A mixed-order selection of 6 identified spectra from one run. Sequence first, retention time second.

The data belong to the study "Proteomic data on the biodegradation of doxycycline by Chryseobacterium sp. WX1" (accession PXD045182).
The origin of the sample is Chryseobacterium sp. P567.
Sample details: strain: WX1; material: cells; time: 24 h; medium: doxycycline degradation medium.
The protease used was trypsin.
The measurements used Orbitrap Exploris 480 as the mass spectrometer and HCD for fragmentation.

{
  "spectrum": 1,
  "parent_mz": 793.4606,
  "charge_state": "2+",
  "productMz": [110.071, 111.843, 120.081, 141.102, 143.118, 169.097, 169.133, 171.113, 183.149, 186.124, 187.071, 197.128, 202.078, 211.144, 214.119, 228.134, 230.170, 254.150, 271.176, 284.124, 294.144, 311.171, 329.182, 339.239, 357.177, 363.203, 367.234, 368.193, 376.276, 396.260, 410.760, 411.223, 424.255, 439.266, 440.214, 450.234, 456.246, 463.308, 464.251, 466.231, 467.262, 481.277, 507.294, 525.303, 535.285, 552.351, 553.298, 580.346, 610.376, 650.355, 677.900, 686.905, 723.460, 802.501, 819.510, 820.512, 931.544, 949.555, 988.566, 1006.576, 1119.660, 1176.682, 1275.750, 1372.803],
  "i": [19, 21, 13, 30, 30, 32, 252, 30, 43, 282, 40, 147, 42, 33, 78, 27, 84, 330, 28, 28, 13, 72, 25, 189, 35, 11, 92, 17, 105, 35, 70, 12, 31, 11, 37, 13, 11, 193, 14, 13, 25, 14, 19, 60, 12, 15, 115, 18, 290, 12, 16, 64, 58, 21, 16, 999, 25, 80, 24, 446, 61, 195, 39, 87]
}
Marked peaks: 120.08 Imm-F, 143.12 GI-CO internal, 169.13 VP-CO internal, 171.11 GI internal, 183.15 PI-CO internal, 186.12 a2, 187.07 GE internal, 197.13 VP internal, 211.14 PI internal, 214.12 b2, 228.13 GIG internal, 230.17 tag ion, 254.15 PVG internal, 284.12 GEP internal, 294.14 b3-NH3, 311.17 b3, 357.18 GIGE internal, 367.23 PVGI internal, 376.28 y1, 424.26 PVGIG internal, 439.27 a5, 450.23 b5-NH3, 463.31 y2, 467.26 b5, 552.35 a6, 553.30 PVGIGE internal, 580.35 b6, 610.38 y3, 677.90 y11-H2O 2+, 686.91 y11 2+, 723.46 y4, 802.50 y5-H2O, 820.51 y5, 931.54 y6-H2O, 949.56 y6, 988.57 y7-H2O, 1006.58 y7, 1119.66 y8, 1176.68 y9, 1275.75 y10, 1372.80 y11
Sequences that fit:
#1 NVPVGIGEPIFSK[+229.1629] (prob. 99%)
Elution time: 35.7 minutes

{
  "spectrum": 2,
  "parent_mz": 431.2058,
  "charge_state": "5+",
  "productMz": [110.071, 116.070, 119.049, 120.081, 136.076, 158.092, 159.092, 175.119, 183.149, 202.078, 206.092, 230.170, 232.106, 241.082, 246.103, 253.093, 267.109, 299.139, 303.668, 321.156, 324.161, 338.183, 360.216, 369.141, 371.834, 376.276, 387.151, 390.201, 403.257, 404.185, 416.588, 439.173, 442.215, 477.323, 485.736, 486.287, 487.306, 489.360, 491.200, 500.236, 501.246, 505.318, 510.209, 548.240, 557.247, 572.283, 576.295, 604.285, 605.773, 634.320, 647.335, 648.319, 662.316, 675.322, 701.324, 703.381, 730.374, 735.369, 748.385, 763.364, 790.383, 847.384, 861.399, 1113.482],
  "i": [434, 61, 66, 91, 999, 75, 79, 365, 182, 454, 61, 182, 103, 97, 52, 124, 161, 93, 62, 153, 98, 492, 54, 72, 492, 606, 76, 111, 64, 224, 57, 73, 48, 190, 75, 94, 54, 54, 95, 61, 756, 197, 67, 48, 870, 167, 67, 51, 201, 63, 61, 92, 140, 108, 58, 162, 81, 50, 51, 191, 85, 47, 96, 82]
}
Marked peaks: 110.07 Imm-H, 136.08 Imm-Y, 158.09 y1-NH3, 159.09 Imm-W, 175.12 y1, 246.10 b4 2+, 253.09 HD internal, 267.11 b2, 321.16 y2-NH3, 338.18 y2, 371.83 b9 3+, 404.19 b10 3+, 439.17 WHD internal, 491.20 b4, 501.25 y3, 510.21 AWHD internal, 548.24 b9-H2O 2+, 557.25 b9 2+, 572.28 y4, 604.29 b5, 605.77 b10 2+, 662.32 b11 2+, 675.32 b6, 701.32 y5, 861.40 b7, 1113.48 b9
Sequences that fit:
#1 HESHLAWHDPLQEAYYR (prob. 99%)
Elution time: 25.2 minutes

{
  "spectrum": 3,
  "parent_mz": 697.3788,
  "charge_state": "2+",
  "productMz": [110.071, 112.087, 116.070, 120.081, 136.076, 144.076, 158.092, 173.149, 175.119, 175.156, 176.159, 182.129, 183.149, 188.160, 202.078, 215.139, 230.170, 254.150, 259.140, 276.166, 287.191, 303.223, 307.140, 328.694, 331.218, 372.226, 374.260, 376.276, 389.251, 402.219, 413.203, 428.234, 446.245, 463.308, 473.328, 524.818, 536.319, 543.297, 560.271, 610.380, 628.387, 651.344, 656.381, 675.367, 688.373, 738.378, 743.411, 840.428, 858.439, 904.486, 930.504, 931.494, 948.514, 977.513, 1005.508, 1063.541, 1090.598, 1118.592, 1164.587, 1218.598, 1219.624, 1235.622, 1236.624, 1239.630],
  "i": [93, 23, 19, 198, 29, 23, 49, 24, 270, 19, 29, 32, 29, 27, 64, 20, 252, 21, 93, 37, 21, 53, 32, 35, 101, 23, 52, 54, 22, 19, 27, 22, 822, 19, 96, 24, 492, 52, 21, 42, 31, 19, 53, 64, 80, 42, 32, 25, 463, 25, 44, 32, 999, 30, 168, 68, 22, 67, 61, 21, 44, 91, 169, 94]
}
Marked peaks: 112.09 Imm-R-NH3, 120.08 Imm-F, 158.09 y1-NH3, 175.12 y1, 215.14 LT internal, 230.17 tag ion, 259.14 y2-NH3, 276.17 y2, 303.22 a1, 331.22 b1, 372.23 y3-NH3, 389.25 y3, 413.20 DPIS internal, 428.23 b2-H2O, 446.25 b2, 536.32 y4, 543.30 b3, 560.27 PISDF internal, 628.39 a4, 651.34 y5, 656.38 b4, 688.37 p-H2O 2+, 738.38 y6, 743.41 b5, 840.43 b6-H2O, 858.44 b6, 930.50 y8-H2O, 931.49 y8-NH3, 948.51 y8, 977.51 a7, 1005.51 b7, 1063.54 y9, 1090.60 a8, 1118.59 b8
Sequences that fit:
#1 [+229.1629]-TDPISDFLTR (prob. 99%)
Elution time: 37.9 minutes

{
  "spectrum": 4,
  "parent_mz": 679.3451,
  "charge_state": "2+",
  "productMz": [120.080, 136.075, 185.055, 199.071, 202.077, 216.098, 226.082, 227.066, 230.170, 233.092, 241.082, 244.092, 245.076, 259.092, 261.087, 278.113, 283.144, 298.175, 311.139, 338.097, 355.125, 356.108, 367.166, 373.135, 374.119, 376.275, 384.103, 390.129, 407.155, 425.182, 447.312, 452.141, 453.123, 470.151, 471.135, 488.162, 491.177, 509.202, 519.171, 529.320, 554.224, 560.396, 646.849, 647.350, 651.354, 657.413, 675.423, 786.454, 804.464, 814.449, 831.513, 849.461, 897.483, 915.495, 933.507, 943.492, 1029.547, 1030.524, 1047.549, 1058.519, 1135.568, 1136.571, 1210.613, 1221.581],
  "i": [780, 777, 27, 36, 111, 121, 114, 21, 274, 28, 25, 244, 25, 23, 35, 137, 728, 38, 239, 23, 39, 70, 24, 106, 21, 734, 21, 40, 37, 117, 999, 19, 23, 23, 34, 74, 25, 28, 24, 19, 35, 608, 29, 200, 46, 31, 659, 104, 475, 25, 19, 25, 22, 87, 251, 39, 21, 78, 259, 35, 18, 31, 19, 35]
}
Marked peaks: 120.08 Imm-F, 136.08 Imm-Y, 216.10 NE-CO internal, 226.08 NE-H2O internal, 227.07 ED-H2O internal, 230.17 tag ion, 241.08 EE-H2O internal, 244.09 NE internal, 245.08 ED internal, 259.09 EE internal, 278.11 YN internal, 283.14 a2, 311.14 b2, 355.13 NEE-H2O internal, 356.11 EED-H2O internal, 373.14 NEE internal, 374.12 EED internal, 376.28 y1, 407.16 YNE internal, 425.18 b3, 447.31 y2, 488.16 NEED internal, 554.22 b4, 560.40 y3, 657.41 y4-H2O, 675.42 y4, 786.45 y5-H2O, 804.46 y5, 915.50 y6-H2O, 933.51 y6, 1029.55 y7-H2O, 1030.52 y7-NH3, 1047.55 y7, 1210.61 y8
Sequences that fit:
#1 FYNEEDLAK[+229.1629] (prob. 99%)
Elution time: 22.9 minutes

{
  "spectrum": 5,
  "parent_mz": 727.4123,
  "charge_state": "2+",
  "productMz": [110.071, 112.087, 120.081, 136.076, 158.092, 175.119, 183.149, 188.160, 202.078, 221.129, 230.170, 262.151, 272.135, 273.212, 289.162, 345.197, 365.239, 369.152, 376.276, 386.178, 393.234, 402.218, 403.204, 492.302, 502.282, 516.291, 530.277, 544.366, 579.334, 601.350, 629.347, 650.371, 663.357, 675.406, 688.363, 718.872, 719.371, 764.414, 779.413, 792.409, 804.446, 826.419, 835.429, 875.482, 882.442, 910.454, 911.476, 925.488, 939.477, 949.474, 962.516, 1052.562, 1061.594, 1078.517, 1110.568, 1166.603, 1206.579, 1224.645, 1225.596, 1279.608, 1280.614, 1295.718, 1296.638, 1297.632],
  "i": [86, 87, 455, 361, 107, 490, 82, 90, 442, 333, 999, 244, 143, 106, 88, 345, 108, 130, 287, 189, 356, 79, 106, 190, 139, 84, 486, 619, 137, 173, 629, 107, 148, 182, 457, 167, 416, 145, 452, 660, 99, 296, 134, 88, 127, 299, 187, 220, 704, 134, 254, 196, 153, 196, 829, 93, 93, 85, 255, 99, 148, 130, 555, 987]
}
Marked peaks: 136.08 Imm-Y, 230.17 tag ion, 365.24 a1, 376.28 y1, 393.23 b1, 492.30 b2, 544.37 y3, 579.33 b3, 650.37 b4, 675.41 y4, 779.41 b5, 804.45 y5, 875.48 y6, 910.45 b6, 962.52 y7, 1061.59 y8
Sequences that fit:
#1 [+229.1629]-YVSAEMPAK[+229.1629] (prob. 99%)
Elution time: 26.9 minutes

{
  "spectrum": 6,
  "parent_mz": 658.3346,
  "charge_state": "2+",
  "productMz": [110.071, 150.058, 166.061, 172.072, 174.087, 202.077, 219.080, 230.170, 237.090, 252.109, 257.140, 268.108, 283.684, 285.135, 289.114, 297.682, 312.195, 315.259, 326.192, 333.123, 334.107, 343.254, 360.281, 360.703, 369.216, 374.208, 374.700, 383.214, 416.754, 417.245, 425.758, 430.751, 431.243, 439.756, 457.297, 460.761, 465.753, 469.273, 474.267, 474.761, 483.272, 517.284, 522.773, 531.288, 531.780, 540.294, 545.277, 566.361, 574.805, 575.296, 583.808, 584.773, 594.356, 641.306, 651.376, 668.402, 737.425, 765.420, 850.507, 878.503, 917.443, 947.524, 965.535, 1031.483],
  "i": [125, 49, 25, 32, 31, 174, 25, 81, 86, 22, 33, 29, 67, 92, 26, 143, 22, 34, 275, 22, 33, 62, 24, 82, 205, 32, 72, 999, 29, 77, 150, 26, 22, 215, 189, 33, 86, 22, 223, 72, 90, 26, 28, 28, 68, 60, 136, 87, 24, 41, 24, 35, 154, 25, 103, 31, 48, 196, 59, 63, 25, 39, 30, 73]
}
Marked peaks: 110.07 Imm-H, 150.06 y1, 172.07 GN internal, 219.08 y2-H2O, 230.17 tag ion, 237.09 y2, 252.11 NH internal, 289.11 SNS internal, 315.26 a1, 333.12 y3-H2O, 334.11 y3-NH3, 343.25 b1, 374.21 b5-H2O 2+, 374.70 b5-NH3 2+, 383.21 b5 2+, 430.75 b6-H2O 2+, 431.24 b6-NH3 2+, 439.76 b6 2+, 457.30 b2, 474.27 b7-H2O 2+, 474.76 b7-NH3 2+, 483.27 b7 2+, 531.29 b8-H2O 2+, 531.78 b8-NH3 2+, 540.29 b8 2+, 566.36 a3, 574.81 b9-H2O 2+, 575.30 b9-NH3 2+, 583.81 b9 2+, 594.36 b3, 651.38 b4, 737.43 a5, 765.42 b5, 850.51 a6, 878.50 b6, 947.52 b7-H2O, 965.54 b7
Sequences that fit:
#1 [+229.1629]-INHGNLSNSM (prob. 99%)
Elution time: 18.9 minutes